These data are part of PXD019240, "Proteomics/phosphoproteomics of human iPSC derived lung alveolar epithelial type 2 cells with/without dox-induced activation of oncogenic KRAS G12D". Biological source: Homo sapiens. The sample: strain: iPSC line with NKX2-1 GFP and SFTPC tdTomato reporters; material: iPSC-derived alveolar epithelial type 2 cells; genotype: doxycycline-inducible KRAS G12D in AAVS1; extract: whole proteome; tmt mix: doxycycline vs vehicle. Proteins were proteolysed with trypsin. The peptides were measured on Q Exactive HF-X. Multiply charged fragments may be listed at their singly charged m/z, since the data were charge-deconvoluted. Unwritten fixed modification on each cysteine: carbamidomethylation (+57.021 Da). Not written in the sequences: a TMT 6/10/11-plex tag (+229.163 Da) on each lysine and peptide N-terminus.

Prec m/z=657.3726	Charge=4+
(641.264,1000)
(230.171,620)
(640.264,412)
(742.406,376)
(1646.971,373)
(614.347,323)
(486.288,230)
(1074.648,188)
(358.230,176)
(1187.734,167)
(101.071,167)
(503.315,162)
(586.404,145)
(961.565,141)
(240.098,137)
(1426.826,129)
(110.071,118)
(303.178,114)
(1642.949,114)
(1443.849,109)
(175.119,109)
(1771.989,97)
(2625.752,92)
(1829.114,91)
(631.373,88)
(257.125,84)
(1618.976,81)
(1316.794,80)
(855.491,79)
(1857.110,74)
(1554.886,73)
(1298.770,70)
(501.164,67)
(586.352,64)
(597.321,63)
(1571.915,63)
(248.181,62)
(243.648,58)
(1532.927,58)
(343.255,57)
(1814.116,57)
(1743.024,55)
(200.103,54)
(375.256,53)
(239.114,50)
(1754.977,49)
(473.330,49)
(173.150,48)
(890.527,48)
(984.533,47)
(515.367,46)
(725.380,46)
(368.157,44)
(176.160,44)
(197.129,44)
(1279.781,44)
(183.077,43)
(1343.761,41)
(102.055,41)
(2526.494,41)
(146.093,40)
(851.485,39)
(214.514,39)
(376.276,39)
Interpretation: QQQQIEAQQQLLATKEQR (confidence 0.99)
Mods: only the fixed ones; Monoisotopic mass: 2625.4604 Da; Mass error: +0.3 ppm; Share of listed intensity explained: 47%; Backbone bonds with an ion: 14 of 17; Organism: Homo sapiens; Neutral mass: 2625.461 Da; Order not fixed by the main ion series: T14-E16
Fragment ions: 101.07 imm(Q), 102.06 imm(E), 175.12 y1, 230.17 whole tag, 303.18 y2, 358.23 b1, 486.29 b2, 586.35 a3, 597.32 b3-NH3, 614.35 b3, 725.38 b4-NH3, 742.41 b4, 855.49 b5, 890.53 y5, 961.57 y6, 984.53 b6, 1074.65 y7, 1187.73 y8, 1298.77 y9-NH3, 1426.83 y10-NH3, 1443.85 y10, 1554.89 y11-NH3, 1571.92 y11, 1642.95 y12, 1754.98 y13-NH3, 1771.99 y13